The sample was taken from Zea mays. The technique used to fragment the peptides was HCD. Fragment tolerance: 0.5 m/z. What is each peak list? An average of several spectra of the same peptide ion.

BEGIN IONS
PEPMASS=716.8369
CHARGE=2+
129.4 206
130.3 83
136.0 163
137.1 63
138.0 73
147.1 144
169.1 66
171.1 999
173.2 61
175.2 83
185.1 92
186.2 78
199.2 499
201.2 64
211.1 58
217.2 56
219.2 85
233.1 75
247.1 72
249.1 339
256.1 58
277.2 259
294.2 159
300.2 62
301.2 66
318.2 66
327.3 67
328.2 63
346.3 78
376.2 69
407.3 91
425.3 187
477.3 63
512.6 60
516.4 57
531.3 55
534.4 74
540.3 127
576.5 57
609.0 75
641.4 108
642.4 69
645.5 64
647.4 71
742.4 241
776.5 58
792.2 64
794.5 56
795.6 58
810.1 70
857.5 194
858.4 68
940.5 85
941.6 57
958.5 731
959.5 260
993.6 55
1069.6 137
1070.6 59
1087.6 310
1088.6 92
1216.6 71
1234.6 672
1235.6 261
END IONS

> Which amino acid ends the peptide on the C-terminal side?
Lysine, K.

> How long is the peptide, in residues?
It contains 12 residues.

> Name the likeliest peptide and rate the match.
VVFETDTTDMFK
Probability correct: 0.99
Other contenders: none

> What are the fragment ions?
147.1 y1, 171.1 a2, 199.2 b2, 277.2 y2-NH3, 294.2 y2, 346.3 b3, 407.3 y3-H2O, 425.3 y3, 540.3 y4, 576.5 b5, 641.4 y5, 742.4 y6, 857.5 y7, 858.4 y7+i, 940.5 y8-H2O, 941.6 y8-H2O+i, 958.5 y8, 959.5 y8+i, 1069.6 y9-H2O, 1070.6 y9-H2O+i, 1087.6 y9, 1088.6 y9+i, 1216.6 y10-H2O, 1234.6 y10, 1235.6 y10+i

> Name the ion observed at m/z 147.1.
The identity of the m/z 147.1 peak is y1: the last residue (K), charge 1+.

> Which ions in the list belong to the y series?
y1, y2, y3, y4, y5, y6, y7, y8, y9 and y10.